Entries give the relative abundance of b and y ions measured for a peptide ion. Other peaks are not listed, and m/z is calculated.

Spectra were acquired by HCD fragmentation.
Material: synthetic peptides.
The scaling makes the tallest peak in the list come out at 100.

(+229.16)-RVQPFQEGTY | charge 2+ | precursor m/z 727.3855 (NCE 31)
182.081 (rel. int. 35) <y1>
283.129 (rel. int. 22) <y2>
340.150 (rel. int. 3) <y3>
386.271 (rel. int. 13) <b1>
429.263 (rel. int. 18) <b5^2>
469.193 (rel. int. 3) <y4>
485.340 (rel. int. 8) <b2>
493.293 (rel. int. 57) <b6^2>
557.814 (rel. int. 100) <b7^2>
586.325 (rel. int. 75) <b8^2>
597.251 (rel. int. 4) <y5>
613.398 (rel. int. 49) <b3>
636.849 (rel. int. 83) <b9^2>
841.373 (rel. int. 11) <y7>
857.519 (rel. int. 14) <b5>
985.578 (rel. int. 19) <b6>
1114.621 (rel. int. 16) <b7>
1171.642 (rel. int. 14) <b8>
1272.690 (rel. int. 5) <b9>

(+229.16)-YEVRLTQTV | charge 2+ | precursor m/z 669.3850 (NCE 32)
118.086 (rel. int. 11) <y1>
219.134 (rel. int. 53) <y2>
347.193 (rel. int. 9) <y3>
389.226 (rel. int. 51) <b4^2>
393.234 (rel. int. 38) <b1>
445.768 (rel. int. 12) <b5^2>
448.240 (rel. int. 4) <y4>
496.292 (rel. int. 20) <b6^2>
522.276 (rel. int. 100) <b2>
560.322 (rel. int. 60) <b7^2>
561.324 (rel. int. 3) <y5>
610.845 (rel. int. 84) <b8^2>
621.345 (rel. int. 28) <b3>
717.425 (rel. int. 14) <y6>
777.446 (rel. int. 3) <b4>
816.494 (rel. int. 67) <y7>
945.536 (rel. int. 25) <y8>
991.577 (rel. int. 4) <b6>
1119.636 (rel. int. 6) <b7>

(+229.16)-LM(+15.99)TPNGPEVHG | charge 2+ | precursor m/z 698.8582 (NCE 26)
213.098 (rel. int. 100) <y2>
312.167 (rel. int. 20) <y3>
343.254 (rel. int. 6) <b1>
441.209 (rel. int. 1) <y4>
490.290 (rel. int. 4) <b2>
538.262 (rel. int. 7) <y5>
591.337 (rel. int. 18) <b3>
595.283 (rel. int. 37) <y6>
661.342 (rel. int. 40) <b10^2>
802.433 (rel. int. 9) <b5>
806.379 (rel. int. 4) <y8>
859.455 (rel. int. 10) <b6>
1085.550 (rel. int. 21) <b8>
1184.618 (rel. int. 36) <b9>

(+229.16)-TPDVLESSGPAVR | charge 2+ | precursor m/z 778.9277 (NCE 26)
175.119 (rel. int. 21) <y1>
274.187 (rel. int. 1) <y2>
331.218 (rel. int. 100) <b1>
442.277 (rel. int. 3) <y4>
499.299 (rel. int. 4) <y5>
543.298 (rel. int. 49) <b3>
586.331 (rel. int. 3) <y6>
613.822 (rel. int. 5) <y12^2>
642.366 (rel. int. 9) <b4>
673.363 (rel. int. 21) <y7>
755.450 (rel. int. 8) <b5>
802.405 (rel. int. 7) <y8>
884.493 (rel. int. 15) <b6>
915.489 (rel. int. 8) <y9>
971.525 (rel. int. 3) <b7>
1014.558 (rel. int. 33) <y10>
1058.557 (rel. int. 3) <b8>
1115.578 (rel. int. 6) <b9>
1129.585 (rel. int. 2) <y11>
1226.638 (rel. int. 66) <y12>
1283.668 (rel. int. 4) <b11>
1382.736 (rel. int. 7) <b12>

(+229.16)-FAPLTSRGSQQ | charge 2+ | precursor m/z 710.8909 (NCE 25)
147.076 (rel. int. 9) <y1>
275.135 (rel. int. 3) <y2>
362.167 (rel. int. 1) <y3>
377.239 (rel. int. 56) <b1>
419.188 (rel. int. 3) <y4>
448.276 (rel. int. 100) <b2>
487.257 (rel. int. 2) <y9^2>
501.800 (rel. int. 20) <b7^2>
522.775 (rel. int. 2) <y10^2>
530.311 (rel. int. 2) <b8^2>
573.827 (rel. int. 5) <b9^2>
637.856 (rel. int. 40) <b10^2>
658.413 (rel. int. 7) <b4>
662.322 (rel. int. 4) <y6>
763.369 (rel. int. 3) <y7>
973.506 (rel. int. 35) <y9>
1044.543 (rel. int. 19) <y10>

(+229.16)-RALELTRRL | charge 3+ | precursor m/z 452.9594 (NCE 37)
132.102 (rel. int. 31) <y1>
193.639 (rel. int. 54) <b1^2>
229.158 (rel. int. 35) <b2^2>
273.180 (rel. int. 73) <y4^2>
285.700 (rel. int. 15) <b3^2>
288.203 (rel. int. 54) <y2>
329.722 (rel. int. 100) <y5^2>
350.221 (rel. int. 62) <b4^2>
386.271 (rel. int. 15) <b1>
394.243 (rel. int. 23) <y6^2>
406.763 (rel. int. 19) <b5^2>
457.308 (rel. int. 12) <b2>
486.303 (rel. int. 38) <y8^2>
535.338 (rel. int. 100) <b7^2>
699.435 (rel. int. 50) <b4>
913.567 (rel. int. 15) <b6>

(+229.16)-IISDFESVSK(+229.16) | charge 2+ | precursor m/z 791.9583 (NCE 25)
343.254 (rel. int. 83) <b1>
376.276 (rel. int. 21) <y1>
456.338 (rel. int. 61) <b2>
463.308 (rel. int. 45) <y2>
543.370 (rel. int. 15) <b3>
562.376 (rel. int. 14) <y3>
649.408 (rel. int. 31) <y4>
658.397 (rel. int. 100) <b4>
778.451 (rel. int. 21) <y5>
805.466 (rel. int. 15) <b5>
925.519 (rel. int. 69) <y6>
934.508 (rel. int. 31) <b6>
1021.540 (rel. int. 13) <b7>
1040.546 (rel. int. 10) <y7>
1120.609 (rel. int. 15) <b8>
1127.578 (rel. int. 33) <y8>
1240.662 (rel. int. 40) <y9>

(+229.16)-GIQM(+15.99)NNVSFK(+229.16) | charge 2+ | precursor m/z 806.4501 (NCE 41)
287.192 (rel. int. 100) <b1>
376.276 (rel. int. 70) <y1>
400.276 (rel. int. 76) <b2>
523.344 (rel. int. 46) <y2>
528.334 (rel. int. 75) <b3>
610.376 (rel. int. 68) <y3>
675.370 (rel. int. 3) <b4>
709.445 (rel. int. 18) <y4>
789.413 (rel. int. 4) <b5>
823.488 (rel. int. 12) <y5>
903.456 (rel. int. 6) <b6>
937.530 (rel. int. 15) <y6>
1002.524 (rel. int. 2) <b7>

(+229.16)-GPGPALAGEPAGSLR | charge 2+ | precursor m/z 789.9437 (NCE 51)
175.119 (rel. int. 100) <y1>
287.192 (rel. int. 96) <b1>
288.203 (rel. int. 17) <y2>
375.235 (rel. int. 6) <y3>
384.244 (rel. int. 13) <b2>
432.257 (rel. int. 10) <y4>
441.266 (rel. int. 69) <b3>
503.294 (rel. int. 5) <y5>
538.319 (rel. int. 10) <b4>
600.346 (rel. int. 53) <y6>
609.356 (rel. int. 82) <b5>
722.440 (rel. int. 24) <b6>
729.389 (rel. int. 2) <y7>
786.410 (rel. int. 5) <y8>
793.477 (rel. int. 9) <b7>
850.498 (rel. int. 8) <b8>
857.448 (rel. int. 5) <y9>
970.532 (rel. int. 3) <y10>
979.541 (rel. int. 5) <b9>
1041.569 (rel. int. 2) <y11>
1138.621 (rel. int. 1) <y12>

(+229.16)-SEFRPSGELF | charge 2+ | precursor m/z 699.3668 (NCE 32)
166.086 (rel. int. 16) <y1>
279.170 (rel. int. 16) <y2>
317.202 (rel. int. 11) <b1>
423.737 (rel. int. 1) <b5^2>
446.245 (rel. int. 38) <b2>
467.253 (rel. int. 5) <b6^2>
495.764 (rel. int. 7) <b7^2>
552.266 (rel. int. 4) <y5>
560.285 (rel. int. 100) <b8^2>
593.313 (rel. int. 12) <b3>
616.827 (rel. int. 47) <b9^2>
649.319 (rel. int. 18) <y6>
749.414 (rel. int. 12) <b4>
805.420 (rel. int. 6) <y7>
952.489 (rel. int. 29) <y8>
1081.531 (rel. int. 6) <y9>
1119.563 (rel. int. 8) <b8>
1232.647 (rel. int. 2) <b9>

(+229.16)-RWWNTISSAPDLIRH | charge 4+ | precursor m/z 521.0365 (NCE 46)
156.077 (rel. int. 100) <y1>
193.639 (rel. int. 2) <b1^2>
269.677 (rel. int. 2) <y4^2>
286.679 (rel. int. 2) <b2^2>
312.178 (rel. int. 17) <y2>
375.716 (rel. int. 9) <y6^2>
379.719 (rel. int. 5) <b3^2>
386.271 (rel. int. 11) <b1>
425.262 (rel. int. 23) <y3>
436.740 (rel. int. 40) <b4^2>
487.264 (rel. int. 79) <b5^2>
538.346 (rel. int. 44) <y4>
543.806 (rel. int. 27) <b6^2>
554.809 (rel. int. 11) <y10^2>
587.322 (rel. int. 38) <b7^2>
630.838 (rel. int. 13) <b8^2>
653.373 (rel. int. 51) <y5>
750.426 (rel. int. 21) <y6>
758.430 (rel. int. 3) <b3>
872.473 (rel. int. 7) <b4>
973.521 (rel. int. 9) <b5>

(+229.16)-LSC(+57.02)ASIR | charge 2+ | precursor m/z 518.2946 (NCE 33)
175.119 (rel. int. 100) <y1>
288.203 (rel. int. 7) <y2>
343.254 (rel. int. 28) <b1>
375.235 (rel. int. 4) <y3>
430.286 (rel. int. 11) <b2>
446.272 (rel. int. 5) <y4>
590.317 (rel. int. 21) <b3>
606.303 (rel. int. 7) <y5>
661.354 (rel. int. 35) <b4>
693.335 (rel. int. 48) <y6>
748.386 (rel. int. 84) <b5>
861.470 (rel. int. 25) <b6>